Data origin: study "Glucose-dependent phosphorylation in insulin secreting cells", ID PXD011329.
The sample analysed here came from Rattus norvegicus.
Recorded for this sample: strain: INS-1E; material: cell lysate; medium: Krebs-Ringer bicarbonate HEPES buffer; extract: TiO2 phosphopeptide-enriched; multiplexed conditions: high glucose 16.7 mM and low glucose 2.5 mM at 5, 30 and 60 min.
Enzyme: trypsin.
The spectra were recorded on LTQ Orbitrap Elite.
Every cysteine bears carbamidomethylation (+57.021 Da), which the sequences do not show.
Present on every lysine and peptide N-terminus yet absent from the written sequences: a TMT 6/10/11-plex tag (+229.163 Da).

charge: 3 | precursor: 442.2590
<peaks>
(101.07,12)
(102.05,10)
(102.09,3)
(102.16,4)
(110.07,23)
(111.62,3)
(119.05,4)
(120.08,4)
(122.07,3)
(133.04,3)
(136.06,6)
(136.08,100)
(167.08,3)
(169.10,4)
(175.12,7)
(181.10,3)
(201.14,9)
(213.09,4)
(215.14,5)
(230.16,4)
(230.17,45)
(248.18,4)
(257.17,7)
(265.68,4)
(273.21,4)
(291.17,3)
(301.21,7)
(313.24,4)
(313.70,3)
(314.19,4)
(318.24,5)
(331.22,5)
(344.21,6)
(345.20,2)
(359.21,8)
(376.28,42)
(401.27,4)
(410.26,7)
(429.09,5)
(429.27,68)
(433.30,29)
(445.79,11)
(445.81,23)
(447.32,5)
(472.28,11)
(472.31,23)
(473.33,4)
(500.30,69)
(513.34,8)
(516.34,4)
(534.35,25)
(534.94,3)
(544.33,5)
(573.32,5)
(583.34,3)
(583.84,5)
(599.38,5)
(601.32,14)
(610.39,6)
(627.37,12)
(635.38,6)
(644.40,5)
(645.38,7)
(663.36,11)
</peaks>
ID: AQAYQTGK
How sure: 0.99
PTMs: only the fixed ones; Calculated mass: 1323.7552 Da; Backbone bonds with an ion: 7 of 7; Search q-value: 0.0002; Source protein: Endoplasmin (Hsp90b1, Q66HD0); Protein's organism: Rattus norvegicus; Measured neutral mass: 1323.755 Da
Peaks accounted for: 136.08 -> imm. Y, 500.30 -> b3, 429.27 -> b2, 230.17 -> cleaved tag, 376.28 -> y1, 433.30 -> y2, 534.35 -> y3, 472.31 -> a3, 101.07 -> imm. Q, 663.36 -> b4, 301.21 -> b1, 644.40 -> y4-H2O, 401.27 -> a2, 516.34 -> y3-H2O, 273.21 -> a1